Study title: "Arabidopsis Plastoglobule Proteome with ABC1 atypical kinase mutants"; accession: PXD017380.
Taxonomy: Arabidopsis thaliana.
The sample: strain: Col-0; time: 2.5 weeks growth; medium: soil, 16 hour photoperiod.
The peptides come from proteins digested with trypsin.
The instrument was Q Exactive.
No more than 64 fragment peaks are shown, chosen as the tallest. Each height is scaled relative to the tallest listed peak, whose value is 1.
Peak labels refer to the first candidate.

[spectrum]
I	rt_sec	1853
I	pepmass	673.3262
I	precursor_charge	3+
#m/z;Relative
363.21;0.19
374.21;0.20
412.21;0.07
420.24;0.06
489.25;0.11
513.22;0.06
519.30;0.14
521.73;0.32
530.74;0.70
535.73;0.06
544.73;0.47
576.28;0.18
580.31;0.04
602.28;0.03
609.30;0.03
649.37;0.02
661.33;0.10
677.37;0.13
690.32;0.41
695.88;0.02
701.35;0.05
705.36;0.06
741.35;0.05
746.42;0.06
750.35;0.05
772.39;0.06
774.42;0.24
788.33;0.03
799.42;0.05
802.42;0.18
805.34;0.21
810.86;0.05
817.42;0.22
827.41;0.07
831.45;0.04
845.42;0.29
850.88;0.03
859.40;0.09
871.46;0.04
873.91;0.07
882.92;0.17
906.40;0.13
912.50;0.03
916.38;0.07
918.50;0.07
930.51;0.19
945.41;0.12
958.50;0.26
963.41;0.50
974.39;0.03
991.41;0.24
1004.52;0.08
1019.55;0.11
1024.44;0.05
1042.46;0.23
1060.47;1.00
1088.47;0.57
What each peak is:
363.21  PPPA internal
489.25  y4
519.30  b6
521.73  y10-H2O++
530.74  y10++
576.28  y5
690.32  y6
741.35  y15-H2O++
750.35  y15++
788.33  y7-NH3
805.34  y7
817.42  a10
827.41  b10-H2O
845.42  b10
873.91  y18-H2O++
882.92  y18++
906.40  y8
930.51  a11
945.41  y9-H2O
958.50  b11
963.41  y9
1042.46  y10-H2O
1060.47  y10
Suggested sequence: VGPPPAPS[Formyl]GGLPGTDNSDQAR
Reliability: 80%
Other contenders: another sequence or form, probability 20%
Measured neutral mass: 2016.957 Da